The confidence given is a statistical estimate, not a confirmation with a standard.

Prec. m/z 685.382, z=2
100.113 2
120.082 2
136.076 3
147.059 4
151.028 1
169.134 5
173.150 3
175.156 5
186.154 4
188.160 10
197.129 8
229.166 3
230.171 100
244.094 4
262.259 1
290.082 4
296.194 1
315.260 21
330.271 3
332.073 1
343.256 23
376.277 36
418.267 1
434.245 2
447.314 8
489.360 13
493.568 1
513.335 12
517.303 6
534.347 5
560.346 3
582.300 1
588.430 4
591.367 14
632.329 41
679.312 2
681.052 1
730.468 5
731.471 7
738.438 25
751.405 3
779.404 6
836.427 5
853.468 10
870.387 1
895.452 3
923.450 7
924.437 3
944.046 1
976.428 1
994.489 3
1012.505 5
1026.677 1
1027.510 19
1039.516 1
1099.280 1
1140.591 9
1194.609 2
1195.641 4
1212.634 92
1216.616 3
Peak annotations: 376.277: y1; 447.314: y2; 534.347: y3; 591.367: y4; 738.438: y5; 853.468: y6; 1027.510: y7; 343.256: b1; 517.303: b2; 632.329: b3; 779.404: b4; 836.427: b5; 923.450: b6; 994.489: b7; 315.260: a1; 751.405: a4; 895.452: a6; 290.082: int C(pam)D; 120.082: Imm-F; 230.171: intact tag
Assignment: (tmt)-LC(pam)DFGSAK(tmt) (almost certain, 99%)
PTMs: a TMT 6/10/11-plex tag on the N-terminus, propionamide on C2 and a TMT 6/10/11-plex tag on K8
Monoisotopic mass: 1368.7477 Da
Explained intensity: 59%
Order not shown by the fragments: none

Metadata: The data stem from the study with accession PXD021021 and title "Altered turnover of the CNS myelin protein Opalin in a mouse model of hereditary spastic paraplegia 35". Sample: Mus musculus. Myelin purified from brain by sucrose gradient; acetone precipitation, DTT reduction, acrylamide alkylation, trypsin digestion, TMTsixplex labelling, OFFGEL fractionation (12 fractions), StageTip desalting; Easy-nLC C18 60 min gradient, Orbitrap Velos HCD top10. Sample details: material: brain myelin; mixed conditions: wild type and FA2H knockout at 6, 13 and 17 months. Proteins were digested with trypsin. MS used: LTQ Orbitrap Velos. Peaks come from MaxQuant's processed lists, in which most multiply charged fragments are given as 1+.